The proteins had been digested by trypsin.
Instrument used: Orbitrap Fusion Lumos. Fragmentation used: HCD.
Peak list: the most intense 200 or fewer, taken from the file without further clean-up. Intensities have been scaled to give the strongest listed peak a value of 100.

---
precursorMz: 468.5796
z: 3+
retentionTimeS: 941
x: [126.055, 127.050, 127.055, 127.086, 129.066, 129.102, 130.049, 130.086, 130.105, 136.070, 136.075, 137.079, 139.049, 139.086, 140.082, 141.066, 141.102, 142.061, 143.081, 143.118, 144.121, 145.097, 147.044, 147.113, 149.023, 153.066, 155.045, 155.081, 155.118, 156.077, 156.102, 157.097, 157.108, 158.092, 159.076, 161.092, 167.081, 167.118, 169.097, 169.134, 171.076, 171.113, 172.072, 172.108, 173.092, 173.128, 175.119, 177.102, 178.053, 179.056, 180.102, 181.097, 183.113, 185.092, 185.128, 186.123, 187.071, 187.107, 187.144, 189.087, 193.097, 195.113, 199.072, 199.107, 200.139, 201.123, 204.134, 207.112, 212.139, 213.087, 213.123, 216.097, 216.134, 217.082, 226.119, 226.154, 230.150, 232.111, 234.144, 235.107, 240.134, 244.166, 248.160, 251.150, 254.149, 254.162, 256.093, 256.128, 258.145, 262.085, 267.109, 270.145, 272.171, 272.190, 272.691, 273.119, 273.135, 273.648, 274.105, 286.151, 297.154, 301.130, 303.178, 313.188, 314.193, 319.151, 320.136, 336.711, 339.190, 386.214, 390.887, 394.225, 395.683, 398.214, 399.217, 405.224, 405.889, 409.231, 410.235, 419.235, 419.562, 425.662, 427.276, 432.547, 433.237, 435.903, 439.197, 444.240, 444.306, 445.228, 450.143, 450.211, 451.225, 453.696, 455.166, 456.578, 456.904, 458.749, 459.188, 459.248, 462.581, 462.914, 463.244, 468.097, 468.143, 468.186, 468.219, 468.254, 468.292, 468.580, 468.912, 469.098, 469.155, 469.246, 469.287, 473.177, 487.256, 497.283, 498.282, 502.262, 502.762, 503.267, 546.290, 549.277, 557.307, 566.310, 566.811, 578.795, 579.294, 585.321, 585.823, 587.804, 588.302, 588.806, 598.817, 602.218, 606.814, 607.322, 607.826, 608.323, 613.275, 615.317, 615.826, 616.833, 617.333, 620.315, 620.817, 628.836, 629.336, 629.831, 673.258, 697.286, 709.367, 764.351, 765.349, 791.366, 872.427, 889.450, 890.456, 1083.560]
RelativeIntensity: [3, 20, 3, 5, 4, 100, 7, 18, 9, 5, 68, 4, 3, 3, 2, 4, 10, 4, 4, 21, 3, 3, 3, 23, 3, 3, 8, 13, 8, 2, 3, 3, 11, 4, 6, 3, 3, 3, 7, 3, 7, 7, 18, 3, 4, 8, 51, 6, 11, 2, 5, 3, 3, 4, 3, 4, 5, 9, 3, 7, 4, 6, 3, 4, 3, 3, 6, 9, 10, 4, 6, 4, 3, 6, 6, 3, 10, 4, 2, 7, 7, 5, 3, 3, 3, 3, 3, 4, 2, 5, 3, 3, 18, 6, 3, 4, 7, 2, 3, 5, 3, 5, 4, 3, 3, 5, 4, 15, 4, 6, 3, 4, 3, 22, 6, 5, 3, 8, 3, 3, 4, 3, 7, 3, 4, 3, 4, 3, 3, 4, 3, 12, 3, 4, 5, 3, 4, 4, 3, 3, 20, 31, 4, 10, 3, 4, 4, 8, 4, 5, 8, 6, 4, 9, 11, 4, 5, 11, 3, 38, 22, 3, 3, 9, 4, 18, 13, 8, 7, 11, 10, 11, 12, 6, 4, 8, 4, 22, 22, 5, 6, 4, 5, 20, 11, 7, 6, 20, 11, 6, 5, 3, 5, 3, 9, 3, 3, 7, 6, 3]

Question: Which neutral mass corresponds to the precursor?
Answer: The expression (m/z − 1.00728) × 3 evaluates to 1402.717 Da.

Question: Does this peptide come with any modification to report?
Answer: No reportable modification.

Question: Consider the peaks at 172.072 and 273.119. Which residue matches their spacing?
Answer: Delta = 101.047; match: threonine (T) (residue mass 101.048).

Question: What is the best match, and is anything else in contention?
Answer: GNTKSEDEVLRR [99%]

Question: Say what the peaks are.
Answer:
ion	m/z
b2-NH3	155.045
y1-H2O	157.108
y1-NH3	158.092
b2	172.072
y1	175.119
b3-NH3	256.093
y4²⁺	272.190
y4²⁺ 13C	272.691
b3	273.119
y5²⁺	336.711
y6²⁺	394.225
y3-NH3	427.276
y3	444.306
y7²⁺	458.749
y7²⁺ 13C	459.248
precursor-H2O³⁺	462.581
precursor-H2O³⁺ 13C	462.914
precursor-H2O³⁺ 13C2	463.244
precursor³⁺	468.580
precursor³⁺ 13C	468.912
precursor³⁺ 13C2	469.246
y8²⁺	502.262
y8²⁺ 13C	502.762
y8²⁺ 13C2	503.267
y9-H2O²⁺	557.307
y9²⁺	566.310
y9²⁺ 13C	566.811
y10-H2O²⁺	607.826
y10-H2O²⁺ 13C	608.323
y10²⁺	616.833
y10²⁺ 13C	617.333

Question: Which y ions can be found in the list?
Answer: y1, y3, y4, y5, y6, y7, y8, y9 and y10.

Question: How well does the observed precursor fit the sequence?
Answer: Error +0.4 ppm vs. calculated m/z 468.5794.